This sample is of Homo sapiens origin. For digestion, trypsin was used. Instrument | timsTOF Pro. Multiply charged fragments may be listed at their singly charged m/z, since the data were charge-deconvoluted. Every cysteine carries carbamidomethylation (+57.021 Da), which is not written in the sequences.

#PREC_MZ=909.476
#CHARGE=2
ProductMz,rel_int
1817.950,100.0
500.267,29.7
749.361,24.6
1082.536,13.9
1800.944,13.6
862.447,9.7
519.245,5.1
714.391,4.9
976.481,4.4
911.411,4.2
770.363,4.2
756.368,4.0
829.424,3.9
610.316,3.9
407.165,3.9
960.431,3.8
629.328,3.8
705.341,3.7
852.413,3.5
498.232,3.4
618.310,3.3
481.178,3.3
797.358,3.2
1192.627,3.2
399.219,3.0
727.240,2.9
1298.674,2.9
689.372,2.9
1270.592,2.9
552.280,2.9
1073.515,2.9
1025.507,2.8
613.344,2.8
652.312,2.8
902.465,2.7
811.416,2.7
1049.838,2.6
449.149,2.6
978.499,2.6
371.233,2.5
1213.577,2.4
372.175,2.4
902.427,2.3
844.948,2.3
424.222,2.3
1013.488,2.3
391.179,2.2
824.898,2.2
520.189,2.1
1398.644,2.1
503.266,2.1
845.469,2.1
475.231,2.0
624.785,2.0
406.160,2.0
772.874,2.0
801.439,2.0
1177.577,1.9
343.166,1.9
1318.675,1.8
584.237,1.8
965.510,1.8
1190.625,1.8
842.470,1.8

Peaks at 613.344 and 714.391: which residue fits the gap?
Gap of 101.047 observed, consistent with residue mass 101.048 for threonine (T).

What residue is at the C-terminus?
Arginine, written R.

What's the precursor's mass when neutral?
(m/z − 1.00728) × 2 = 1816.937 Da.

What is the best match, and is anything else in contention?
{"EKELQTIFDTLPPMR": "confident"}

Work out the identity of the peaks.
{"b4": 500.27, "b5-H2O": 610.32, "y5": 613.34, "y6": 714.39, "y7-H2O": 811.42, "y7": 829.42, "y14++": 844.95, "y8": 976.48, "y10": 1190.63, "b11": 1318.68}

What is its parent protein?
Dystrophin (DMD, P11532), residues 929 to 943.

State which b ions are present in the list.
b4 and b11.

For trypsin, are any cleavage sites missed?
The chain stayed uncut after K2, which makes 1.